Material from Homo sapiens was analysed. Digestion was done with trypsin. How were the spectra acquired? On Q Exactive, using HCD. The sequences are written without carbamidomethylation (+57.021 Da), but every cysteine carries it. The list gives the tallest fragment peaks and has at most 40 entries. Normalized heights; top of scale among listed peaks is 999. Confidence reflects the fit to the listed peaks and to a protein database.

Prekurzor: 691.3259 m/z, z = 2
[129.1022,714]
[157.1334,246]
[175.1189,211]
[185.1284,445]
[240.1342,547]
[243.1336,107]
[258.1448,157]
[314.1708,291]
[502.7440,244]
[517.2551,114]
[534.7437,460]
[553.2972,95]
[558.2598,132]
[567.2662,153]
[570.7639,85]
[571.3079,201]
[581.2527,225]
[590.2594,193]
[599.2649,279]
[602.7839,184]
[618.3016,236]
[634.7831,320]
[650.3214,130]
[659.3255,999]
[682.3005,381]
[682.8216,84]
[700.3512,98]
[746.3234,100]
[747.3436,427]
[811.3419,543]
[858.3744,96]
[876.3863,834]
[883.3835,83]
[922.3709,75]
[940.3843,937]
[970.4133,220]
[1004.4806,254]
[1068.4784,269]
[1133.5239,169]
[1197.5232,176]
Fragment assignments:
y(1) +R: 175.1189
y(5): 581.2527
y(6) +T: 682.3005
y(7) +E: 811.3419
y(8) +E: 940.3843
y(9) +K: 1068.4784
y(9)++: 534.7437
y(10) +E: 1197.5232
y(10)++: 599.2649
y(11)++ +A: 634.7831
b(2) +LA: 185.1284
b(3) +E: 314.1708
b(5) +KE: 571.3079
b(6) +E: 700.3512
y(5)-CH4SO: 517.2551
y(6)-CH4SO: 618.3016
y(7)-CH4SO: 747.3436
y(8)-CH4SO: 876.3863
y(8)-H2O: 922.3709
y(9)-CH4SO: 1004.4806
y(9)-CH4SO++: 502.7440
y(10)-CH4SO: 1133.5239
y(10)-CH4SO++: 567.2662
y(10)-H2O++: 590.2594
y(11)-CH4SO++: 602.7839
b(5)-H2O: 553.2972
a(2): 157.1334
precursor-CH4SO++: 659.3255
internal EK-H2O: 240.1342
internal EK: 258.1448
Likeliest peptide: LAEKEETGMAM(+15.99)R [0.60]; LAEKEETGM(+15.99)AMR [0.40]
The doubt is over which residue is modified.
From protein: Protein-glutamine gamma-glutamyltransferase 2 (TGM2, P21980)
Neutral mass: 1380.637 Da